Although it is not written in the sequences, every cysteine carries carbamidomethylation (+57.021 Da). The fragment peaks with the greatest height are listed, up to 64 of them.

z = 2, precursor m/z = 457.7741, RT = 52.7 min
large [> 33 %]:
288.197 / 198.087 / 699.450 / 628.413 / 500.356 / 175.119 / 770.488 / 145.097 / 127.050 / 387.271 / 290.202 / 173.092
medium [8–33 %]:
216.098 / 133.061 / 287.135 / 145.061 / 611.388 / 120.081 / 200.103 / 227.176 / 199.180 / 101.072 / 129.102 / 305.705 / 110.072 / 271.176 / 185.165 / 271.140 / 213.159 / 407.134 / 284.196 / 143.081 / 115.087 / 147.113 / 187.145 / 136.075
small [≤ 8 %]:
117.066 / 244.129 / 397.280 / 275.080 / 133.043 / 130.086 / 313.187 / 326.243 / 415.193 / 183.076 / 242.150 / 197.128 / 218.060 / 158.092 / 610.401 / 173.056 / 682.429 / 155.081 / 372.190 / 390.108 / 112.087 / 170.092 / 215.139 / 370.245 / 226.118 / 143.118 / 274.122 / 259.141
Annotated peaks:
175.119: y1
387.271: y3
500.356: y4
628.413: y5
699.450: y6
770.488: y7
145.061: b1
216.098: b2
287.135: b3
415.193: b4
158.092: y1-NH3
271.176: y2-NH3
370.245: y3-NH3
611.388: y5-NH3
682.429: y6-NH3
198.087: b2-H2O
117.066: a1
259.141: a3
115.087: int(AA-CO)
143.081: int(AA)
185.165: int(IV-CO)
200.103: int(AQ)
213.159: int(IV)
242.150: int(QI)
271.140: int(AAQ)
313.187: int(AQI)
326.243: int(IVL)
101.072: immonium Q
112.087: immonium R-NH3
Top candidate: (+43.01)-TAAQIVLR
Est. probability: 99%
Matched intensity: 58%; Protein's organism: Homo sapiens; Order not fixed by the main ion series: V6-L7

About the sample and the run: The sample material stems from Homo sapiens. Recorded for this sample: material: liver tissue; method: LC-MS/MS, Q Exactive HF. Protein digestion was performed with trypsin. Fragmentation used: HCD.